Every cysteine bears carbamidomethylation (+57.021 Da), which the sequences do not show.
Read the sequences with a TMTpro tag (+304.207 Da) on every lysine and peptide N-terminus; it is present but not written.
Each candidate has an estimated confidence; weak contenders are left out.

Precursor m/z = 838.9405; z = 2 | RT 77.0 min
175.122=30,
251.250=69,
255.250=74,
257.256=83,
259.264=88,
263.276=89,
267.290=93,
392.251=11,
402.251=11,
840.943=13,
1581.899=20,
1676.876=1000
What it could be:
1) SPEVLSGGEDGAVR [weak, 60%]
2) anything else [weak, 40%]
Neutral mass: 1675.866 Da
Annotation:
- y1, 175.12
- b1, 392.25
- y4, 402.25
- parent, 1676.88

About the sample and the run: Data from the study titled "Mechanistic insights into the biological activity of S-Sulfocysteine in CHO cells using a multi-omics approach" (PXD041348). Sample species: Cricetulus griseus. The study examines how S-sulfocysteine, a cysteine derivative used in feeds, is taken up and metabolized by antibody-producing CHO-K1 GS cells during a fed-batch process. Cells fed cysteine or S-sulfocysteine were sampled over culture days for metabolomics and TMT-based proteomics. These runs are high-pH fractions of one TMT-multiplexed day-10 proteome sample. Conditions of this sample: run type: fraction series; strain: CHO-K1 GS; material: cells; extract: tryptic peptides, high pH reversed-phase fraction; fraction: fraction 1. Cleavage enzyme: trypsin. The instrument used was timsTOF Pro.